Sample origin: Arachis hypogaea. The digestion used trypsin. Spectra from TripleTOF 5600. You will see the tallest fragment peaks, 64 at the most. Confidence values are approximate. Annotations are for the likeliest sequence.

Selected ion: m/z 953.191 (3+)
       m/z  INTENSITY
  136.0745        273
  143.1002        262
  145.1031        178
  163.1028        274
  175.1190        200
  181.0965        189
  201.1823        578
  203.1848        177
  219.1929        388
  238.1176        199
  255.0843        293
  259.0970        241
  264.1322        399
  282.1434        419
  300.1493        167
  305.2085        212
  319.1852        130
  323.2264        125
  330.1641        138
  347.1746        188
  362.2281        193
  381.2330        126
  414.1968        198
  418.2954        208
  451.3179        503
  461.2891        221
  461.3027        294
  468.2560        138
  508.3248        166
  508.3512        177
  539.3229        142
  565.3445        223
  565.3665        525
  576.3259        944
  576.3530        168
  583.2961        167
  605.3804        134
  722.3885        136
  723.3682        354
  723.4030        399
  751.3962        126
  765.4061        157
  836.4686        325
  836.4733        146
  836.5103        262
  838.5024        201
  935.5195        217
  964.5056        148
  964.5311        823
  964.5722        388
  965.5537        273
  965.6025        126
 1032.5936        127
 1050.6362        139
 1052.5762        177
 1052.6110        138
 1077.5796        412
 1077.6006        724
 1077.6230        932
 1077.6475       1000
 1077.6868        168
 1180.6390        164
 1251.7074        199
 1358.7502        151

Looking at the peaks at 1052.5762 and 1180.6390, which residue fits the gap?
The interval measures 128.0628 and matches glutamine (Q), residue mass 128.0586.

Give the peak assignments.
362.2281 b1; 414.1968 internal-AQVD; 451.3179 y1; 461.3027 b2; 468.2560 y7-H2O(2+); 565.3665 y3; 576.3259 b3; 723.4030 b4; 836.4733 b5; 838.5024 y6; 935.5195 y7-H2O; 964.5311 b6; 1052.5762 y8; 1077.6230 b7; 1180.6390 y9; 1251.7074 y10; 1358.7502 b10-H2O

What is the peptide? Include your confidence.
1) [iTRAQ8plex]-GVN[Deamidated]FIQIPTTVMAQVDSSVGGK[iTRAQ8plex] (confidence 0.99)

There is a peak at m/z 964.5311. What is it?
Ion: b6. m/z: 964.5311. Corresponds to the first 6 residues (GVNFIQ), charge 1+.

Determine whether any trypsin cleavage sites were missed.
Count: 0.

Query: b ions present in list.
b1, b2, b3, b4, b5, b6 and b7.

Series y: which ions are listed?
y1, y3, y6, y8, y9 and y10.